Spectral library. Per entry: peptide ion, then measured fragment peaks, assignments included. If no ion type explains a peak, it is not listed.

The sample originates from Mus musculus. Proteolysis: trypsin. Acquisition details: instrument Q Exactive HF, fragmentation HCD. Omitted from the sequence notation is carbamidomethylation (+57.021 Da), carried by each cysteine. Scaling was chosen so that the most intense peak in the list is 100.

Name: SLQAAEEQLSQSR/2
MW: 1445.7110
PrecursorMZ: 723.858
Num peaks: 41
143.081 4 internal AA
172.108 12 internal QA-CO
173.128 95 a2
175.118 16 y1
200.103 22 internal QA
201.087 7 internal AE
201.123 39 b2
216.096 3 internal SQ
241.080 7 internal EE-H2O
242.149 16 internal LQ
259.090 6 internal EE
262.150 24 y2
271.138 9 internal QAA
311.169 8 b3-H2O
313.186 2 internal LQA
329.181 38 b3
373.180 3 y3-NH3
382.208 7 b4-H2O
387.149 2 internal EEQ
390.207 11 y3
400.220 19 b4
453.243 4 b5-H2O
460.214 3 y4-NH3
471.257 3 b5
477.241 56 y4
590.323 29 y5
614.797 27 y11-H2O^2
701.355 3 y6-NH3
718.381 35 y6
829.411 4 y7-H2O
830.404 3 y7-NH3
847.424 51 y7
958.451 7 y8-H2O
976.467 66 y8
1030.478 3 y9-NH3
1047.504 100 y9
1100.527 3 y10-H2O
1118.542 99 y10
1228.584 3 y11-H2O
1229.571 16 y11-NH3
1246.593 18 y11
Reliability: confident, 99%

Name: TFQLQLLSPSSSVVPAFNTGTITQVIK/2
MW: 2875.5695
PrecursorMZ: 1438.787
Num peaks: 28
120.081 6 Imm-F
197.128 8 internal VP
221.128 10 a2
242.149 30 internal QL
249.122 12 b2
276.130 6 internal FQ
355.232 25 internal LQL
359.170 8 b3-H2O
370.205 11 internal QLQ
377.180 56 b3
472.250 9 b4-H2O
490.263 27 b4
588.370 13 y5
618.326 14 b5
713.396 12 b6-H2O
731.409 29 b6
826.478 13 b7-H2O
844.476 12 b7
859.523 10 y8
931.510 8 b8
960.575 24 y9
1074.607 9 y10
1372.721 11 y13-NH3
1389.769 100 y13
1488.822 9 y14
1489.829 10 y14 M+1
1946.066 65 y19
2033.067 30 y20
Reliability: confident, 99%

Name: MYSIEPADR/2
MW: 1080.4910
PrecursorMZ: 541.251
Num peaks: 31
136.075 40 Imm-Y
157.108 2 y1-H2O
158.092 6 y1-NH3
173.128 15 internal SI-CO
175.119 52 y1
183.113 1 internal SI-H2O
187.070 2 internal AD
201.123 8 internal SI
215.139 3 internal IE-CO
229.621 1 y4^2
243.133 1 internal IE
251.102 7 internal YS
267.115 100 a2
273.117 2 y2-NH3
284.124 5 internal PAD
295.109 19 b2
330.164 2 internal SIE
344.155 2 y3-NH3
361.183 2 y3
364.131 16 b3-H2O
382.141 10 b3
441.208 17 y4-NH3
458.234 72 y4
569.267 6 y5-H2O
570.257 2 y5-NH3
587.275 22 y5
700.357 17 y6
769.380 5 y7-H2O
787.390 91 y7
932.446 2 y8-H2O
950.459 24 y8
Reliability: confident, 99%

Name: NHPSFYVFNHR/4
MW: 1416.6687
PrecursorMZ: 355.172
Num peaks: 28
120.081 100 Imm-F
136.075 71 Imm-Y
158.092 4 y1-NH3
175.086 2 b3^2
175.118 23 y1
219.149 6 internal VF-CO
224.112 1 a2
234.123 1 internal FN-CO
235.082 15 b2-NH3
235.119 1 internal HP
235.143 12 internal YV-CO
247.143 1 internal VF
252.108 22 b2
262.118 3 internal FN
263.138 1 internal YV
278.633 2 y4-NH3^2
287.145 5 y4^2
295.151 3 y2-NH3
312.175 5 y2
331.153 1 b3-H2O
336.680 3 y5^2
409.193 4 y3-NH3
418.184 4 b4-H2O
419.170 2 b4-NH3
426.219 10 y3
436.191 4 b4
556.259 4 y4-NH3
573.285 23 y4
Reliability: confident, 99%

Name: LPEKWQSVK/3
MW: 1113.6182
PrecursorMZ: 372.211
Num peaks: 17
129.102 100 y1-H2O
130.086 44 y1-NH3
147.112 74 y1
159.091 11 Imm-W
183.149 2 a2
246.180 4 y2
333.213 10 y3
334.517 7 y8^3
383.192 2 b6-NH3^2
443.252 2 y4-H2O
443.742 4 y7-H2O^2
444.244 8 y4-NH3
461.268 6 y4
501.270 5 y8^2
647.348 15 y5
775.441 12 y6
904.477 8 y7
Reliability: confident, 99%